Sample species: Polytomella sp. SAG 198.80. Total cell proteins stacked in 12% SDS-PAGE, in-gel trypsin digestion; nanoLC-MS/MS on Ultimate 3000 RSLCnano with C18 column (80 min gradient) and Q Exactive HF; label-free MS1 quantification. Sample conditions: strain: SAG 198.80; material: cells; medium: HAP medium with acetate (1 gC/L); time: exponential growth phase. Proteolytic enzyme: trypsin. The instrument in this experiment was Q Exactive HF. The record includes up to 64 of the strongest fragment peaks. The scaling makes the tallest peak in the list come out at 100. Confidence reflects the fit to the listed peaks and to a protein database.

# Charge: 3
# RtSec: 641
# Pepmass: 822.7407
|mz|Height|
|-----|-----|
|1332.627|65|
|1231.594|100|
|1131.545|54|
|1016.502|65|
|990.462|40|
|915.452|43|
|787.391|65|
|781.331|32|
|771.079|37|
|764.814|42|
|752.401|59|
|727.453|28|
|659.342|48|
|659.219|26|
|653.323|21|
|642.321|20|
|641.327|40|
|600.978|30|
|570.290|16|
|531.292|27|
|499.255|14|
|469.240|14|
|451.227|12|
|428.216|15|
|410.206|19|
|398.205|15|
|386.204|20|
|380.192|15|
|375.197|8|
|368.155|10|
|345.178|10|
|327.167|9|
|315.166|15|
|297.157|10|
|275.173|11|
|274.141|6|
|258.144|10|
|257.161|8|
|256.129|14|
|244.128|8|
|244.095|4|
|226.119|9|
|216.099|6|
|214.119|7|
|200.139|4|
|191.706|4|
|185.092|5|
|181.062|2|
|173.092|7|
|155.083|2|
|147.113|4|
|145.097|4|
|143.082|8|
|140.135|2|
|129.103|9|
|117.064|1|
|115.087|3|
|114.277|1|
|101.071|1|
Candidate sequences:
* AAATTATATATTTTTNTQQQQQQK (prob. 0.99)
Modified residues: none
Precursor error: +0.4 ppm
Explained intensity: 58%
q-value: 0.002
Source protein: TOG domain-containing protein (PPAR00522_LOCUS4148, A0A7S0US41)
Neutral mass: 2465.200 Da
Cleavage: one end was not made by the enzyme
Peak labels: 147.113 y1, 275.173 y2, 531.292 y4, 787.391 y6, 915.452 y7, 1016.502 y8, 1231.594 y10, 1332.627 y11, 143.082 b2, 214.119 b3, 315.166 b4, 659.342 b8, 129.103 y1-H2O, 257.161 y2-H2O, 258.144 y2-NH3, 386.204 y3-NH3, 642.321 y5-NH3, 297.157 b4-H2O, 398.205 b5-H2O, 469.240 b6-H2O, 570.290 b7-H2O, 641.327 b8-H2O, 115.087 a2, 145.097 internal AT-CO, 155.083 internal AT-H2O, 173.092 internal AT, 216.099 internal TN, 226.119 internal AAT-H2O, 244.128 internal AAT, 256.129 internal ATT-H2O, 274.141 internal ATT, 345.178 internal AATT, 101.071 Imm-Q